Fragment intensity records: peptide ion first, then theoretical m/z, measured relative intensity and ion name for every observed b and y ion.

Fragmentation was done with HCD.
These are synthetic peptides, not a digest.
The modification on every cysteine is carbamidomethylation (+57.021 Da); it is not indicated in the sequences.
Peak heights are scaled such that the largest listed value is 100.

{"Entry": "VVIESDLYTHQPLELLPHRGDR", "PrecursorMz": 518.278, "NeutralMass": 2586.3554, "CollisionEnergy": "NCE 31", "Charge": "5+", "peaks": [[175.1190,30,"y1"],[199.1441,54,"b2"],[246.4649,5,"y6 3+"],[252.1379,1,"y4 2+"],[312.2282,17,"b3"],[320.6673,2,"y5 2+"],[347.1674,3,"y3"],[369.1937,83,"y6 2+"],[425.7357,23,"y7 2+"],[434.9141,4,"y11 3+"],[441.2708,12,"b4"],[482.2778,44,"y8 2+"],[503.2685,2,"y4"],[523.2866,33,"y13 3+"],[528.3028,2,"b5"],[546.7991,84,"y9 2+"],[556.9691,34,"y14 3+"],[579.2955,3,"b10 2+"],[603.3411,9,"y10 2+"],[611.3236,54,"y15 3+"],[643.3248,39,"b11 2+"],[643.3297,39,"b6"],[649.0182,21,"y16 3+"],[651.8675,100,"y11 2+"],[687.3606,8,"y17 3+"],[715.8968,36,"y12 2+"],[716.3713,51,"y18 3+"],[737.3801,4,"y6"],[756.4138,3,"b7"],[759.3854,26,"y19 3+"],[784.4262,16,"y13 2+"],[834.9501,11,"y14 2+"],[916.4818,6,"y15 2+"],[1030.5372,2,"y17 2+"],[1285.6423,2,"b11"]]}

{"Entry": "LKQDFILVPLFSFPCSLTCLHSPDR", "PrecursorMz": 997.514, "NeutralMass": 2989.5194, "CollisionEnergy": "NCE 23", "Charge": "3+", "peaks": [[175.1190,6,"y1"],[242.1863,17,"b2"],[370.2449,8,"b3"],[387.1987,7,"y3"],[474.2307,12,"y4"],[485.2718,8,"b4"],[611.2896,9,"y5"],[632.3402,8,"b5"],[721.8294,26,"y12 2+"],[745.4243,20,"b6"],[858.5084,15,"b7"],[884.4043,7,"y7"],[957.5768,60,"b8"],[985.4520,18,"y8"],[1017.4822,100,"y17 2+"],[1067.0165,31,"y18 2+"],[1123.5585,34,"y19 2+"],[1180.1005,22,"y20 2+"],[1253.6348,8,"y21 2+"],[1311.1482,8,"y22 2+"],[1375.1775,13,"y23 2+"],[1408.7112,10,"b24 2+"],[1442.6515,26,"y12"],[1548.8824,8,"b13"]]}

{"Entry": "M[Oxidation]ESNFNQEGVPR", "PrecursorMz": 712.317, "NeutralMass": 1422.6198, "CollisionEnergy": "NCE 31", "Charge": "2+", "peaks": [[175.1190,12,"y1"],[272.1717,100,"y2"],[277.0853,33,"b2"],[364.1173,13,"b3"],[371.2401,4,"y3"],[428.2616,33,"y4"],[478.1602,9,"b4"],[557.3042,29,"y5"],[625.2286,9,"b5"],[685.3628,25,"y6"],[799.4057,50,"y7"],[946.4741,39,"y8"],[1060.5171,41,"y9"],[1147.5491,79,"y10"],[1276.5917,11,"y11"]]}

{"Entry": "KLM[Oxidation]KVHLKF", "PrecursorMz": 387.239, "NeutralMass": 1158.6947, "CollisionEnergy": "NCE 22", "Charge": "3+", "peaks": [[166.0863,51,"y1"],[242.1863,12,"b2"],[272.6657,18,"y4 2+"],[294.1812,10,"y2"],[308.6962,6,"b5 2+"],[322.2000,12,"y5 2+"],[377.2256,22,"b6 2+"],[386.2474,4,"y6 2+"],[389.2217,6,"b3"],[407.2653,11,"y3"],[433.7677,26,"b7 2+"],[459.7651,28,"y7 2+"],[497.8152,48,"b8 2+"],[516.3071,100,"y8 2+"],[517.3167,24,"b4"],[544.3242,22,"y4"],[616.3851,4,"b5"],[643.3926,5,"y5"],[753.4440,4,"b6"],[771.4875,5,"y6"],[866.5281,4,"b7"]]}

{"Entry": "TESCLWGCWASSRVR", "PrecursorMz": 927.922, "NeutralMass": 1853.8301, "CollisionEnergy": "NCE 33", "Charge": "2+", "peaks": [[175.1190,40,"y1"],[231.0975,26,"b2"],[274.1874,7,"y2"],[318.1296,13,"b3"],[478.1602,13,"b4"],[591.2443,9,"b5"],[604.3525,7,"y5"],[632.8038,18,"y10 2+"],[689.3459,11,"y11 2+"],[769.3612,9,"y12 2+"],[777.3236,7,"b6"],[812.8772,100,"y13 2+"],[877.3985,12,"y14 2+"],[1078.5211,22,"y9"],[1264.6003,16,"y10"]]}

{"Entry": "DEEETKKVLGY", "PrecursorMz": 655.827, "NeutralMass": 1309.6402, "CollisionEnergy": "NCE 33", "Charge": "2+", "peaks": [[182.0812,50,"y1"],[239.1026,62,"y2"],[245.0768,100,"b2"],[352.1867,15,"y3"],[374.1194,31,"b3"],[430.7034,1,"b7 2+"],[451.2551,3,"y4"],[469.2713,8,"y8 2+"],[480.2376,6,"b8 2+"],[503.1620,10,"b4"],[533.7926,23,"y9 2+"],[536.7797,12,"b9 2+"],[565.2904,7,"b10 2+"],[579.3501,15,"y5"],[598.3139,17,"y10 2+"],[604.2097,6,"b5"],[707.4450,11,"y6"],[732.3046,1,"b6"],[808.4927,15,"y7"],[860.3996,10,"b7"],[937.5353,8,"y8"],[959.4680,13,"b8"],[1066.5779,6,"y9"],[1072.5521,5,"b9"],[1129.5735,2,"b10"]]}

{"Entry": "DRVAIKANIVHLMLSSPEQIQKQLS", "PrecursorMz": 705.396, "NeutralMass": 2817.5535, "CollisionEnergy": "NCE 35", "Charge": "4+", "peaks": [[106.0499,42,"y1"],[110.0706,43,"immonium H"],[219.1339,31,"y2"],[406.5753,16,"b11 3+"],[442.2408,4,"b4"],[444.2700,32,"b12 3+"],[475.2875,23,"y4"],[487.9501,28,"b13 3+"],[491.2956,4,"b9 2+"],[525.6448,17,"b14 3+"],[535.7957,17,"y9 2+"],[540.8298,7,"b10 2+"],[554.6555,10,"b15 3+"],[555.3250,17,"b5"],[603.3461,18,"y5"],[609.3593,100,"b11 2+"],[613.3329,4,"y16 3+"],[659.0313,10,"b18 3+"],[665.9013,82,"b12 2+"],[679.3698,5,"y12 2+"],[701.7175,7,"b19 3+"],[716.4301,15,"y6"],[731.4216,69,"b13 2+"],[739.4122,10,"b20 3+"],[787.9636,51,"b14 2+"],[831.4796,30,"b15 2+"],[844.4887,7,"y7"],[867.4829,16,"b23 3+"],[874.9956,30,"b16 2+"],[988.0433,22,"b18 2+"],[1052.0726,22,"b19 2+"],[1080.6523,8,"b10"],[1108.6146,10,"b20 2+"],[1172.6439,6,"b21 2+"]]}

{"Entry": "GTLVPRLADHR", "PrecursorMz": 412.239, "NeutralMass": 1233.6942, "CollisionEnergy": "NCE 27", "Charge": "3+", "peaks": [[159.0764,13,"b2"],[175.1190,10,"y1"],[272.1605,3,"b3"],[312.1779,100,"y2"],[371.2289,1,"b4"],[384.2172,1,"y6 2+"],[427.2048,1,"y3"],[432.7436,69,"y7 2+"],[482.2778,46,"y8 2+"],[498.2419,1,"y4"],[538.8198,73,"y9 2+"],[589.3436,1,"y10 2+"],[611.3260,2,"y5"]]}

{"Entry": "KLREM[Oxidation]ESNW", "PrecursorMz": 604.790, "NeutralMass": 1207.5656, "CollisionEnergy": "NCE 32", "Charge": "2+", "peaks": [[205.0972,73,"y1"],[319.1401,44,"y2"],[398.2874,20,"b3"],[402.2076,20,"b6 2+"],[445.7237,33,"b7 2+"],[502.7451,100,"b8 2+"],[527.3300,12,"b4"],[674.3654,19,"b5"],[803.4080,31,"b6"],[890.4400,44,"b7"],[967.3938,15,"y7"],[1004.4830,91,"b8"],[1080.4779,16,"y8"]]}

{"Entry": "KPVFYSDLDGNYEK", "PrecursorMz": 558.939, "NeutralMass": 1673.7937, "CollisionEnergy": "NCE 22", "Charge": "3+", "peaks": [[147.1128,6,"y1"],[325.2234,5,"b3"],[363.1587,4,"y6 2+"],[419.2107,6,"b7 2+"],[419.7007,21,"y7 2+"],[472.2918,16,"b4"],[475.7527,4,"b8 2+"],[533.2662,15,"b9 2+"],[610.2831,38,"y5"],[635.3552,15,"b5"],[722.3872,5,"b6"],[725.3101,100,"y6"],[837.4141,80,"b7"],[950.4982,5,"b8"],[953.4211,6,"y8"]]}

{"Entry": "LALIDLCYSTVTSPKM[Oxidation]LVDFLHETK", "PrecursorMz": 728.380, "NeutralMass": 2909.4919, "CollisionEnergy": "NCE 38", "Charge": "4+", "peaks": [[147.1128,8,"y1"],[185.1284,100,"b2"],[248.1605,12,"y2"],[298.2125,44,"b3"],[377.2031,11,"y3"],[387.7109,2,"y6 2+"],[411.2966,4,"b4"],[514.2620,31,"y4"],[526.3235,10,"b5"],[627.3461,9,"y5"],[639.4076,2,"b6"],[688.8658,2,"y11 2+"],[737.3922,16,"y12 2+"],[774.4145,17,"y6"],[780.9081,4,"y13 2+"],[799.4382,6,"b7"],[831.4320,7,"y14 2+"],[831.9422,5,"b15 2+"],[880.9662,4,"y15 2+"],[888.4535,2,"b23 3+"],[889.4414,20,"y7"],[931.4901,6,"y16 2+"],[975.0060,13,"y17 2+"],[988.5098,7,"y8"],[1056.5377,8,"y18 2+"],[1101.5939,7,"y9"],[1136.5531,5,"y19 2+"],[1248.6293,4,"y10"],[1249.6497,4,"b11"],[1250.6085,6,"y21 2+"],[1376.7242,2,"y11"],[1473.7770,8,"y12"],[1560.8091,3,"y13"],[1661.8567,2,"y14"],[1662.8771,2,"b15"]]}

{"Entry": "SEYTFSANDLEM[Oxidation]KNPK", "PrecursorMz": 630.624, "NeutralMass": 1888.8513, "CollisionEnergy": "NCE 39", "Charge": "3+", "peaks": [[147.1128,19,"y1"],[217.0819,100,"b2"],[244.1656,68,"y2"],[358.2085,36,"y3"],[380.1452,10,"b3"],[438.2364,3,"y7 2+"],[481.1929,5,"b4"],[486.3035,14,"y4"],[495.7499,5,"y8 2+"],[552.7713,10,"y9 2+"],[588.2899,11,"y10 2+"],[631.8059,13,"y11 2+"],[633.3389,14,"y5"],[705.3401,8,"y12 2+"],[755.8640,3,"y13 2+"],[762.3815,16,"y6"],[875.4655,12,"y7"],[990.4924,10,"y8"],[1104.5354,10,"y9"],[1175.5725,6,"y10"],[1262.6045,6,"y11"],[1409.6730,3,"y12"]]}

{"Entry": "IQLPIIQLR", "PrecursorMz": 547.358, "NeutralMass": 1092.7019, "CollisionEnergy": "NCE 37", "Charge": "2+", "peaks": [[175.1190,7,"y1"],[242.1499,65,"b2"],[288.2030,2,"y2"],[355.2340,5,"b3"],[370.2449,9,"y6 2+"],[416.2616,4,"y3"],[426.7869,1,"y7 2+"],[452.2867,5,"b4"],[529.3456,12,"y4"],[565.3708,3,"b5"],[642.4297,7,"y5"],[678.4549,1,"b6"],[739.4825,100,"y6"],[852.5665,37,"y7"],[980.6251,3,"y8"]]}